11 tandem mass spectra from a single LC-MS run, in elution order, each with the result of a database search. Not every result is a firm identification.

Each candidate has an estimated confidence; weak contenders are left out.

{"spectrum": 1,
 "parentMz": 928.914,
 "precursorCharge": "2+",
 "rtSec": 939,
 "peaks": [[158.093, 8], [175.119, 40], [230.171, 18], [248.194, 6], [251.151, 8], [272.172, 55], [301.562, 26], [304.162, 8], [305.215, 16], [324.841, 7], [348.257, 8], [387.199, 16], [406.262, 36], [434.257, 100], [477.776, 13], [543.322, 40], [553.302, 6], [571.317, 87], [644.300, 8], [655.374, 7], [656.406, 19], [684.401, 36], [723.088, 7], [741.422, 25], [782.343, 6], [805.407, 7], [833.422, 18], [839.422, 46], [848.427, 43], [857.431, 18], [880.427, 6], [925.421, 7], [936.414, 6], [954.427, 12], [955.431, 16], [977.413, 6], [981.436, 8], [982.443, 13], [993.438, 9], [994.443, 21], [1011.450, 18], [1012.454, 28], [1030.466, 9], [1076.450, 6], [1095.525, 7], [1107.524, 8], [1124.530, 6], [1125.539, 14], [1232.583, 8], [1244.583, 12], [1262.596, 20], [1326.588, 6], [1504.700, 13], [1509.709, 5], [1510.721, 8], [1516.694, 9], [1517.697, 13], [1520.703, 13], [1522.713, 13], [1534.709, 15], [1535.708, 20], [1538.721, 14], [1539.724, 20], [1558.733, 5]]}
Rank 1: [TMTpro]-EHLGPGSS[Phospho]QEM[Oxidation]ER, 55%; [TMTpro]-EHLGPGS[Phospho]SQEM[Oxidation]ER, 45%
From protein: Secretogranin-2 (Scg2, Q03517); Protein positions: 549-561; Protein's organism: Mus musculus; Neutral mass: 1855.813 Da
What each peak is (first sequence): 158.093 y1-17 | 175.119 y1 | 304.162 y2 | 305.215 tag ion | 387.199 y3-64 | 406.262 a1 | 434.257 b1 | 543.322 a2 | 553.302 b2-18 | 571.317 b2 | 644.300 y5-64 | 656.406 a3 | 684.401 b3 | 741.422 b4

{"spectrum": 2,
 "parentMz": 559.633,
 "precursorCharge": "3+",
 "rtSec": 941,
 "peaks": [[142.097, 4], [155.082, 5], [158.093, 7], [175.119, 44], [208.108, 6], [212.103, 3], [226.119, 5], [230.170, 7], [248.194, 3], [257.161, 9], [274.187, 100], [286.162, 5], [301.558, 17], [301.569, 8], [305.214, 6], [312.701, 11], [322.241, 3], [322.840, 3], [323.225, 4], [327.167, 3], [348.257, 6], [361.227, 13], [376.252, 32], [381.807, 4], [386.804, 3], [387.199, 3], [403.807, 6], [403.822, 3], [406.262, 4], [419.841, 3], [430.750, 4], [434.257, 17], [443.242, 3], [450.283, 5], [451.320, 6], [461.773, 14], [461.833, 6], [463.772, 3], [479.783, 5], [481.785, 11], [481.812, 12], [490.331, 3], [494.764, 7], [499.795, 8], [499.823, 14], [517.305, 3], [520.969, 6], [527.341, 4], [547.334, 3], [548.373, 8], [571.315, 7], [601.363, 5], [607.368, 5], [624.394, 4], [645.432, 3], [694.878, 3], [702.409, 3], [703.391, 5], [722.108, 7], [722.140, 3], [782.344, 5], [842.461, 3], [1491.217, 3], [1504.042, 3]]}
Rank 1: [TMTpro]-APQTSS[Phospho]PPPVRR, 70%; [TMTpro]-APQTS[Phospho]SPPPVRR, 25%
From protein: Serine/arginine repetitive matrix protein 1 (Srrm1, Q52KI8); Protein positions: 709-720; Protein's organism: Mus musculus; Neutral mass: 1675.877 Da
What each peak is (first sequence): 158.093 y1-17 | 175.119 y1 | 305.214 tag ion | 312.701 y5^2 | 327.167 internal PQT | 348.257 a1 | 361.227 y6^2 | 376.252 b1 | 450.283 internal PPVR | 527.341 y4 | 547.334 internal PPPVR | 601.363 b3 | 607.368 y5-17 | 624.394 y5 | 702.409 b4

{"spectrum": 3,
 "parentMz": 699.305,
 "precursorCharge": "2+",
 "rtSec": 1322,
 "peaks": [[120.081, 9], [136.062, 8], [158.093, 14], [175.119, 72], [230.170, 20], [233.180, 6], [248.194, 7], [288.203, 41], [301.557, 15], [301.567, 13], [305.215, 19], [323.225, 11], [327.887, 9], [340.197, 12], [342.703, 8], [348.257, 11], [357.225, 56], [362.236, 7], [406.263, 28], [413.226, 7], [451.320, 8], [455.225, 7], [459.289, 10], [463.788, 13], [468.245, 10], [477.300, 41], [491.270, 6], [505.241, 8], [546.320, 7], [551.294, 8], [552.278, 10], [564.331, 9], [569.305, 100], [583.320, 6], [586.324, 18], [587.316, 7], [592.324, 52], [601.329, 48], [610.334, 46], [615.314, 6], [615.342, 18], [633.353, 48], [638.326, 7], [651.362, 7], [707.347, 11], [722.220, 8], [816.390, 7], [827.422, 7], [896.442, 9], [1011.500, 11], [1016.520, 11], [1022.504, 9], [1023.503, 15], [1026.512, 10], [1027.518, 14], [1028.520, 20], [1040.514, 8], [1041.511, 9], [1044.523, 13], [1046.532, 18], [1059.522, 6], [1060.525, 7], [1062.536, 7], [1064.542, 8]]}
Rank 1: [TMTpro]-TASS[Phospho]PDS[Phospho]LR, 98%
Modifications: a TMTpro tag on the N-terminus, phosphorylation on S4 and phosphorylation on S7; From protein: Plexin-A1 (Plxna1, P70206); Protein positions: 1627-1635; Protein's organism: Mus musculus; Neutral mass: 1396.595 Da
What each peak is: 158.093 y1-17 | 175.119 y1 | 288.203 y2 | 305.215 tag ion | 357.225 y3-98 | 406.263 b1 | 459.289 b2-18 | 477.300 b2 | 546.320 b3-18 | 564.331 b3 | 569.305 y5-98 | 633.353 b4-98

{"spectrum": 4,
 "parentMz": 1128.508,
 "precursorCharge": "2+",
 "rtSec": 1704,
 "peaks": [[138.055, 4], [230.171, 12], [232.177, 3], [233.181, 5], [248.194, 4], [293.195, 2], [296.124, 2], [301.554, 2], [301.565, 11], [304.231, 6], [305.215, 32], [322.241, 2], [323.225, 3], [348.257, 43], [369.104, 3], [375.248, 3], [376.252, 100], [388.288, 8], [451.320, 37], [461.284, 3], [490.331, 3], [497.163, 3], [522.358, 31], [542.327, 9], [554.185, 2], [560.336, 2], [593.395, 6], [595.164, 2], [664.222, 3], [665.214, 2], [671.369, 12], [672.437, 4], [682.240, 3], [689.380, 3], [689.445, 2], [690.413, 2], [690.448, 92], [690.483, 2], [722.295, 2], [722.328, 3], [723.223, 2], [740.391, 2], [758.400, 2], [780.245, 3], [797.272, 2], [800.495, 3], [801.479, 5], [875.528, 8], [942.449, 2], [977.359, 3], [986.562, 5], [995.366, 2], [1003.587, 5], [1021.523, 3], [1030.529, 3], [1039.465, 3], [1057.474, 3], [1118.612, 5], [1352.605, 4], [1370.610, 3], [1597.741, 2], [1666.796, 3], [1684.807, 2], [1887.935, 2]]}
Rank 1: [TMTpro]-APSES[Phospho]S[Phospho]DDQGQPAAK[TMTpro], 98%
Modifications: a TMTpro tag on the N-terminus, phosphorylation on S5, phosphorylation on S6 and a TMTpro tag on K15; From protein: Protein turtle homolog B (Igsf9b, E9PZ19); Protein positions: 792-806; Protein's organism: Mus musculus; Neutral mass: 2255.001 Da
What each peak is: 305.215 tag ion | 348.257 a1 | 376.252 b1 | 451.320 y1 | 522.358 y2 | 542.327 b3-18 | 560.336 b3 | 593.395 y3 | 671.369 b4-18 | 672.437 y4-18 | 689.380 b4 | 690.448 y4 | 758.400 b5-98 | 801.479 y5-17 | 875.528 y6 | 986.562 y7-17 | 1003.587 y7 | 1118.612 y8

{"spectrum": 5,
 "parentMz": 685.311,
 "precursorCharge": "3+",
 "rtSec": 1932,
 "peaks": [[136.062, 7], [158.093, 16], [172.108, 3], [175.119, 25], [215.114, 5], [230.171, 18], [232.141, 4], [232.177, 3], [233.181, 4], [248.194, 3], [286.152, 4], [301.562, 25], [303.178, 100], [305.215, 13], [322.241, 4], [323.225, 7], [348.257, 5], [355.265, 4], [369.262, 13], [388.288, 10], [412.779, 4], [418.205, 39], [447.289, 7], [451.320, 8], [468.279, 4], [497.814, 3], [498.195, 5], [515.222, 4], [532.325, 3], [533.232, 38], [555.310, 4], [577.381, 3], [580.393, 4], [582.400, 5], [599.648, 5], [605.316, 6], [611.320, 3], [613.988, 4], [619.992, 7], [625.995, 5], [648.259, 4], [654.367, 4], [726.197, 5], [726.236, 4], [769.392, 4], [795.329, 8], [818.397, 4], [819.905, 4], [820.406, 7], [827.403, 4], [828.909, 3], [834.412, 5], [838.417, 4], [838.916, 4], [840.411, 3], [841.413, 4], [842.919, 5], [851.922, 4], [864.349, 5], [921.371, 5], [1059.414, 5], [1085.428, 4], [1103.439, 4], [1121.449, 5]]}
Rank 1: [TMTpro]-K[TMTpro]SS[Phospho]TS[Phospho]FDDDAGR, 80%; [TMTpro]-K[TMTpro]SST[Phospho]S[Phospho]FDDDAGR, 10%; [TMTpro]-K[TMTpro]S[Phospho]STS[Phospho]FDDDAGR, 5%
From protein: Protein piccolo (Pclo, Q9QYX7); Protein positions: 1549-1560; Protein's organism: Mus musculus; Neutral mass: 2052.911 Da
What each peak is (first sequence): 158.093 y1-17 | 175.119 y1 | 215.114 y2-17 | 232.141 y2 | 286.152 y3-17 | 303.178 y3 | 305.215 tag ion | 369.262 b1^2 | 412.779 b2^2 | 418.205 y4 | 447.289 b3-98^2 | 497.814 b4-98^2 | 515.222 y5-18 | 533.232 y5 | 648.259 y6 | 795.329 y7 | 864.349 y8-98

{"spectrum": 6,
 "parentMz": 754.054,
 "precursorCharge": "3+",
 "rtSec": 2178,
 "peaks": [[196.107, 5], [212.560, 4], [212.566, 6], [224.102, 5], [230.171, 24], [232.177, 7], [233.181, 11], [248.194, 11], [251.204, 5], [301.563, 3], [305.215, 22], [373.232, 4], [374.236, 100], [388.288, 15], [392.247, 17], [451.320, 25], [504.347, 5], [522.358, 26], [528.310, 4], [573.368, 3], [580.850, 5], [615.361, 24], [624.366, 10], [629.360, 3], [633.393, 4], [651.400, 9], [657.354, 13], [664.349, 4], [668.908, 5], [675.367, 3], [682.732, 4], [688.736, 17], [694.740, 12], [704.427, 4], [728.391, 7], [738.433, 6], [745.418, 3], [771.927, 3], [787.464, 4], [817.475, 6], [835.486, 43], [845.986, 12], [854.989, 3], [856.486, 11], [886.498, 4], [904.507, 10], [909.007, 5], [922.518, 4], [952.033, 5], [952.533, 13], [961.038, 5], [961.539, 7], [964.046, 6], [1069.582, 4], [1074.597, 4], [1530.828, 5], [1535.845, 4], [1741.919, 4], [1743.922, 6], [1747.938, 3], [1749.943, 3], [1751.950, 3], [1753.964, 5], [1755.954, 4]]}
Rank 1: [TMTpro]-S[Phospho]PGEAK[TMTpro]S[Phospho]PSEAK[TMTpro], 99%
Modifications: a TMTpro tag on the N-terminus, phosphorylation on S1, a TMTpro tag on K6, phosphorylation on S7 and a TMTpro tag on K12; From protein: Neurofilament heavy polypeptide (Nefh, P19246); Protein's organism: Mus musculus; Neutral mass: 2259.140 Da
What each peak is: 305.215 tag ion | 451.320 y1 | 504.347 y2-18 | 522.358 y2 | 528.310 b3-98 | 580.850 b6-98^2 | 633.393 y3-18 | 651.400 y3 | 657.354 b4-98 | 664.349 b7-98^2 | 668.908 y7-98^2 | 704.427 y8-98^2 | 728.391 b5-98 | 738.433 y4 | 787.464 internal PGEAK[TMTpro] | 817.475 y5-18 | 835.486 y5 | 845.986 y11-98^2 | 904.507 y6-98

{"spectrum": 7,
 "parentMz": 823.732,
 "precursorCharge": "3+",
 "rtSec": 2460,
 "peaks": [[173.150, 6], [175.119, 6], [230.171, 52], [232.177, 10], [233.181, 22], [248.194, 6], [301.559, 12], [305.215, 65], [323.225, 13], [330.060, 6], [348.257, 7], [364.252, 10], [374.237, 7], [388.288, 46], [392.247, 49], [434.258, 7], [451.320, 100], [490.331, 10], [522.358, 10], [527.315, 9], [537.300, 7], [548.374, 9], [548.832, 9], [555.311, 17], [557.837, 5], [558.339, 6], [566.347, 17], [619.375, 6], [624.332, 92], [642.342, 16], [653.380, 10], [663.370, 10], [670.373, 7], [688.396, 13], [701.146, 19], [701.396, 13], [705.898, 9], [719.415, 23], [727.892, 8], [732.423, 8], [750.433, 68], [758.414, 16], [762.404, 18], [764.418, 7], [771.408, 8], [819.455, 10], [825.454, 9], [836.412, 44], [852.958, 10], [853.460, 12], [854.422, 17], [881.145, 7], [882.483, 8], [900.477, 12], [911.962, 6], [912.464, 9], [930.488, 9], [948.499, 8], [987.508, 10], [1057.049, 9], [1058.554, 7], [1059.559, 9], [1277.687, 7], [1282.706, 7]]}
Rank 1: [TMTpro]-SYS[Phospho]PDGK[TMTpro]ES[Phospho]PSDK[TMTpro], 99%
Modifications: a TMTpro tag on the N-terminus, phosphorylation on S3, a TMTpro tag on K7, phosphorylation on S9 and a TMTpro tag on K13; Neutral mass: 2468.174 Da
What each peak is: 305.215 tag ion | 364.252 a1 | 392.247 b1 | 451.320 y1 | 490.331 internal GK[TMTpro] | 527.315 a2 | 537.300 b2-18 | 555.311 b2 | 566.347 y2 | 619.375 internal GK[TMTpro]E | 624.332 b3-98 | 653.380 y3 | 663.370 b7-98^2 | 719.415 y8-98^2 | 727.892 b8-98^2 | 732.423 y4-18 | 750.433 y4 | 819.455 y5-98 | 825.454 y10-98^2 | 836.412 b5-98 | 948.499 y6-98

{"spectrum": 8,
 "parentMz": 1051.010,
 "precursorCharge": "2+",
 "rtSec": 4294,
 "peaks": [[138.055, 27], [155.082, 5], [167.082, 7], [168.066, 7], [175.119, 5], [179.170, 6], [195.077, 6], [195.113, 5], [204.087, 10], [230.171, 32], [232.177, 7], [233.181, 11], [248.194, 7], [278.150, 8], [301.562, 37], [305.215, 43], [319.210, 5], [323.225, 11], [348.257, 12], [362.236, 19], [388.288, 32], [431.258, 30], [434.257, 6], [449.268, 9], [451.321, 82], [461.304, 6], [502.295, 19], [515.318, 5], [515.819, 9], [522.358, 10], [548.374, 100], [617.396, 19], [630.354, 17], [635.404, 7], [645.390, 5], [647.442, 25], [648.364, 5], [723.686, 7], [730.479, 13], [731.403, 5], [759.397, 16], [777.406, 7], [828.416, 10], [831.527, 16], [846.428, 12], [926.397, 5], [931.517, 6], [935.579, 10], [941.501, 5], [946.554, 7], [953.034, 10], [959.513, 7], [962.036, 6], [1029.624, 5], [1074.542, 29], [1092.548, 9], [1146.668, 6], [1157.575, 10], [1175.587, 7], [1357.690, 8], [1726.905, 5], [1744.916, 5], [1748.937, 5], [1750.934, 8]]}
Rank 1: [TMTpro]-GS[Phospho]AQESLDTIS[Phospho]PK[TMTpro], 95%
Modifications: a TMTpro tag on the N-terminus, phosphorylation on S2, phosphorylation on S11 and a TMTpro tag on K13; From protein: Microtubule-associated protein 2 (Map2, P20357); Protein positions: 598-610; Protein's organism: Mus musculus; Neutral mass: 2100.005 Da
What each peak is: 305.215 tag ion | 362.236 b1 | 431.258 b2-98 | 451.321 y1 | 502.295 b3-98 | 548.374 y2 | 617.396 y3-98 | 630.354 b4-98 | 730.479 y4-98 | 759.397 b5-98 | 831.527 y5-98 | 846.428 b6-98 | 926.397 b6-18 | 946.554 y6-98 | 959.513 b7-98 | 1074.542 b8-98 | 1146.668 y8-98 | 1175.587 b9-98

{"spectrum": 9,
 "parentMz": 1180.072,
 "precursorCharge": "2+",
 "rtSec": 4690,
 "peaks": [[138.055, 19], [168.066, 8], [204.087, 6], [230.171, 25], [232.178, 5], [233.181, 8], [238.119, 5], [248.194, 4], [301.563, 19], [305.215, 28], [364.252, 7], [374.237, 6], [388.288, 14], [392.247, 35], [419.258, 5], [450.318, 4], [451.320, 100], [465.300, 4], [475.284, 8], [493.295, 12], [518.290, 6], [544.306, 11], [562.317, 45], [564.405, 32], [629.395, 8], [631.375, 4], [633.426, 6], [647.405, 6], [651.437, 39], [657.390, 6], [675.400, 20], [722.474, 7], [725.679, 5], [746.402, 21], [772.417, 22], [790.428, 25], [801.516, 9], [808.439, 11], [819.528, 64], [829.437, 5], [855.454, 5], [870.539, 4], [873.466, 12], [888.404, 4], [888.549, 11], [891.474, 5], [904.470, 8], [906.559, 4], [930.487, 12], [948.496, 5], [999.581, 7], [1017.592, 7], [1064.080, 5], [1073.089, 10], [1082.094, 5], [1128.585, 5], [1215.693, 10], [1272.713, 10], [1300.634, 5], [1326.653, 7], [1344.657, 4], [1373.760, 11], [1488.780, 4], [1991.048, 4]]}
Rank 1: [TMTpro]-STS[Phospho]IDTGPTES[Phospho]PASLK[TMTpro], 75%; [TMTpro]-STS[Phospho]IDTGPT[Phospho]ESPASLK[TMTpro], 20%
From protein: Intersectin-1 (Itsn1, Q9Z0R4); Protein positions: 969-984; Protein's organism: Mus musculus; Neutral mass: 2358.129 Da
What each peak is (first sequence): 305.215 tag ion | 364.252 a1 | 392.247 b1 | 451.320 y1 | 465.300 a2 | 475.284 b2-18 | 493.295 b2 | 562.317 b3-98 | 564.405 y2 | 633.426 y3-18 | 651.437 y3 | 675.400 b4-98 | 722.474 y4 | 790.428 b5-98 | 801.516 y5-18 | 819.528 y5 | 888.404 b5 | 888.549 y6-98 | 891.474 b6-98 | 948.496 b7-98 | 1017.592 y7-98 | 1215.693 y9-98 | 1272.713 y10-98 | 1373.760 y11-98 | 1488.780 y12-98

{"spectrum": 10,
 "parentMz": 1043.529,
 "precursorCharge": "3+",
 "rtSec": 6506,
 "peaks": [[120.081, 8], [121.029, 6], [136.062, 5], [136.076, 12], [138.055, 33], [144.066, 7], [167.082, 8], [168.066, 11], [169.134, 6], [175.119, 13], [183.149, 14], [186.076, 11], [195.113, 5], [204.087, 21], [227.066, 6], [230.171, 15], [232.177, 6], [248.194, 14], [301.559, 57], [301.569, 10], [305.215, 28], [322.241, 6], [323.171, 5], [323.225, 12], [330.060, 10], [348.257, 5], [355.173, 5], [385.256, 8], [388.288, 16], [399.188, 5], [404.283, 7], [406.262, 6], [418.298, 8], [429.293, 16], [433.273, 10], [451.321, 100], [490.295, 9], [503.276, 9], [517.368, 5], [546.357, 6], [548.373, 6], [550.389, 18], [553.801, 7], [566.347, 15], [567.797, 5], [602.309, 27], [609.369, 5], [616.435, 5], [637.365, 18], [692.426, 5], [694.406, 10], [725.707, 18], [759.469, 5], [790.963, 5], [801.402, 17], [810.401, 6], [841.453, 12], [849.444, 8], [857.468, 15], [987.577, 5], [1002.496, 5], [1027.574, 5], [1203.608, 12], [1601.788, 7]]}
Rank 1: [TMTpro]-QGFPDRES[Phospho]PVSDLTSTGLYQDK[TMTpro], 90%
Modifications: a TMTpro tag on the N-terminus, phosphorylation on S8 and a TMTpro tag on K22; From protein: Microtubule-associated protein 1B (Map1b, P14873); Protein positions: 1431-1452; Protein's organism: Mus musculus; Neutral mass: 3127.565 Da
What each peak is: 120.081 immonium F | 136.076 immonium Y | 305.215 tag ion | 399.188 internal PVSD | 433.273 b1 | 451.321 y1 | 490.295 b2 | 503.276 b6^2 | 566.347 y2 | 567.797 b7^2 | 602.309 b8-98^2 | 609.369 a3 | 637.365 b3 | 694.406 y3 | 801.402 b12-98^2 | 849.444 b5 | 857.468 y4 | 1002.496 b16-98^2 | 1027.574 y6 | 1203.608 b8-98 | 1601.788 b12-98

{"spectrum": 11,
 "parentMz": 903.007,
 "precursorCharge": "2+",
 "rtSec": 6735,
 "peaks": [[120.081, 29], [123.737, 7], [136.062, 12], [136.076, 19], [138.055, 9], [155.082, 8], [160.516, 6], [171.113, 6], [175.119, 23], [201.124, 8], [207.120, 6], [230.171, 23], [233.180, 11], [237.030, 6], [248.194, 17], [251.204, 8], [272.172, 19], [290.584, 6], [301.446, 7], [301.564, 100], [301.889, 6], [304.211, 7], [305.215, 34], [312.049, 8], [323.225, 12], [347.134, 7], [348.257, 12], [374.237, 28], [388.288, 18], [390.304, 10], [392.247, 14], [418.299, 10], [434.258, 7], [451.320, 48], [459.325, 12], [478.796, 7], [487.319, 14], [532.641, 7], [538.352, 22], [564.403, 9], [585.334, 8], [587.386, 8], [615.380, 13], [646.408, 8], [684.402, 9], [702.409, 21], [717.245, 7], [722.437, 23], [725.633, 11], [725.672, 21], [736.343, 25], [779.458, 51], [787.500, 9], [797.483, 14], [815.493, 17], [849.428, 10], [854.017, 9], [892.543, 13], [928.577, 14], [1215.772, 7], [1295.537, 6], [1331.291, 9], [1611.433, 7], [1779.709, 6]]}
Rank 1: [TMTpro]-S[Phospho]LQSLLGPSSK[TMTpro], 80%; [TMTpro]-SLQS[Phospho]LLGPSSK[TMTpro], 20%
From protein: Coronin-7 (Coro7, Q9D2V7); Protein positions: 459-469; Protein's organism: Mus musculus; Neutral mass: 1803.999 Da
What each peak is (first sequence): 305.215 tag ion | 451.320 y1 | 487.319 b2-98 | 538.352 y2 | 615.380 b3-98 | 702.409 b4-98 | 722.437 y4 | 779.458 y5 | 815.493 b5-98 | 854.017 prec-98^2 | 892.543 y6 | 928.577 b6-98

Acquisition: Sampled organism(s): Mus musculus. Recorded for this sample: material: brain. The digest was prepared with trypsin. The fragmentation method was HCD, and the measurements were made on Q Exactive HF.